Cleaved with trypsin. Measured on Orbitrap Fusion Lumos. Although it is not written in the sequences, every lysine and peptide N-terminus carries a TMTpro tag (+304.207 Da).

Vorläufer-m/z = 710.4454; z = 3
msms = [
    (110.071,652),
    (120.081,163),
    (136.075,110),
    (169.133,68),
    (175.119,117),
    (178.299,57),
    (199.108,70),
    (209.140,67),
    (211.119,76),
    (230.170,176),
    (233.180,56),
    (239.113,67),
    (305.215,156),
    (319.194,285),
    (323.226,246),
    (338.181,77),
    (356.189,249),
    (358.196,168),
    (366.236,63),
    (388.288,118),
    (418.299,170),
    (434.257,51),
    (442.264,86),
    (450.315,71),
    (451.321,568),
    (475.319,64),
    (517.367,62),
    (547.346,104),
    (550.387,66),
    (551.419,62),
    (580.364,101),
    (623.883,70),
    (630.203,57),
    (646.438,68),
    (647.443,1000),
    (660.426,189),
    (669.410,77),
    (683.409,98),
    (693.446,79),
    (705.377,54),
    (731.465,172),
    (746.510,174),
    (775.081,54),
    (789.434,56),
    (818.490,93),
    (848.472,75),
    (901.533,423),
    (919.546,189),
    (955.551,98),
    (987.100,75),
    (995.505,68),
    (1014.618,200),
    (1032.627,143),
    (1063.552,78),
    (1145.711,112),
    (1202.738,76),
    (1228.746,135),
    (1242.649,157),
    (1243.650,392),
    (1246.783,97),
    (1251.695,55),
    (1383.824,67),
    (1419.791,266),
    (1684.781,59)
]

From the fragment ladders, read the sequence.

For the precursor at m/z 710.4454 in charge state 3+, the neutral mass is 2128.314 Da.

Starting from water plus a proton (19.018), the y series reads from the C-terminus:
y1 451.321: +432.303 = K(+304.21)
y2 550.387: +99.066 = V
y3 647.443: +97.056 = P
y4 746.510: +99.067 = V
Interval from the last y ion to the full peptide (MH+): 1382.81 = residues left unassigned

Take a proton (1.007) as the start and read the b series from the N-terminus:
b1 434.257: +433.250 = E with the terminal +304.21
b2 547.346: +113.089 = L/I
b3 660.426: +113.080 = L/I
b4 731.465: +71.039 = A
b5 818.490: +87.025 = S
b6 919.546: +101.056 = T
b7 1032.627: +113.081 = L/I
b8 1145.711: +113.084 = L/I
b10 1383.824: +238.113 = a gap, perhaps H + T

These steps get as far as ELLASTLL<238.113>VPVK, leaving the gaps open. Read L as L or I.

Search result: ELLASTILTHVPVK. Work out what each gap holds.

Gap 238.113 -> TH (238.107)
Its calculated mass is 2128.312 Da, and the precursor gives 2128.314.

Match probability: 0.99
Interpreted peaks: 110.071 is H immonium, 211.119 is int. TH-CO, 239.113 is int. TH, 305.215 is tag ion, 338.181 is int. THV, 434.257 is b1, 451.321 is y1, 547.346 is b2, 550.387 is y2, 647.443 is y3, 660.426 is b3, 683.409 is b10-H2O++, 731.465 is b4, 746.510 is y4, 818.490 is b5, 901.533 is b6-H2O, 919.546 is b6, 1014.618 is b7-H2O, 1032.627 is b7, 1145.711 is b8, 1228.746 is b9-H2O, 1383.824 is b10